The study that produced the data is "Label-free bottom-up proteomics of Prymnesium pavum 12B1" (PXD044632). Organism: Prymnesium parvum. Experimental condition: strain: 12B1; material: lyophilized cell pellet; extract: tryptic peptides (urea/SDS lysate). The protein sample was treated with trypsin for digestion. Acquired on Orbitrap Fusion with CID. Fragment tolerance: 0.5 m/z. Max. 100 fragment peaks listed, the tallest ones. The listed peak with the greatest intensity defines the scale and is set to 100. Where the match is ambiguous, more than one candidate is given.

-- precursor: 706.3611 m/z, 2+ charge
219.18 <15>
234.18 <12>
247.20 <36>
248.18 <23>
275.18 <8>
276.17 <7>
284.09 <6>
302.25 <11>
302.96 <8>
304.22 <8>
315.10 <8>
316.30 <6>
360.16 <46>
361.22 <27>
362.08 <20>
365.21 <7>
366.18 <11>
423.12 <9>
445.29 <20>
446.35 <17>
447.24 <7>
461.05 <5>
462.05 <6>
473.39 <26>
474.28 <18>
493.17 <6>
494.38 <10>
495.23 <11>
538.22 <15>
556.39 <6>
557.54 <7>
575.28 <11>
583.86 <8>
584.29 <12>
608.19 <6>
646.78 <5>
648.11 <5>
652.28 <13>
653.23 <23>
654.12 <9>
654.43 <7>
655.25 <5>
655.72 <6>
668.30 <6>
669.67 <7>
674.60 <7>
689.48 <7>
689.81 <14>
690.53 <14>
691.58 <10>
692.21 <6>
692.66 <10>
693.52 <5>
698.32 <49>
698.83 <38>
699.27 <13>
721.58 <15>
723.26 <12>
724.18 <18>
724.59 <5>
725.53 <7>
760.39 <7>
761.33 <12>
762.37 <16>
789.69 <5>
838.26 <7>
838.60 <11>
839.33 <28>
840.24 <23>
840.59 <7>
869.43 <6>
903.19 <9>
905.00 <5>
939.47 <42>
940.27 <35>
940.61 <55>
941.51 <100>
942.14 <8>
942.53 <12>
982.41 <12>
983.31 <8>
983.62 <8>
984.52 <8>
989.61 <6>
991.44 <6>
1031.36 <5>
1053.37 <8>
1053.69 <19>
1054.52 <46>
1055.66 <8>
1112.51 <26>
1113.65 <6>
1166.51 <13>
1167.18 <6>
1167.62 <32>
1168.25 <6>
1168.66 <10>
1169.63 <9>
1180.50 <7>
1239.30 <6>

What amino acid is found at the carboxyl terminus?
R, that is, arginine.

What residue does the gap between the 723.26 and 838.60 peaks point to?
Taking the difference yields 115.34, in agreement with aspartate (D), residue mass 115.03.

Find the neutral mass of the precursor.
It comes to 1410.708 Da, via (m/z − 1.00728) × 2.

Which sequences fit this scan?
VFLITDADNFTR
Confidence: firm

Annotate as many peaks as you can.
{"423.12": "y3", "652.28": "y5", "723.26": "y6", "838.60": "y7", "939.47": "y8", "247.20": "b2", "360.16": "b3", "473.39": "b4", "689.48": "b6", "760.39": "b7", "989.61": "b9", "556.39": "b5-18", "219.18": "a2", "445.29": "a4", "698.32": "parent-17(2+)"}

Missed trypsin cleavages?
Missed sites: 0.

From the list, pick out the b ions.
b2, b3, b4, b6, b7 and b9.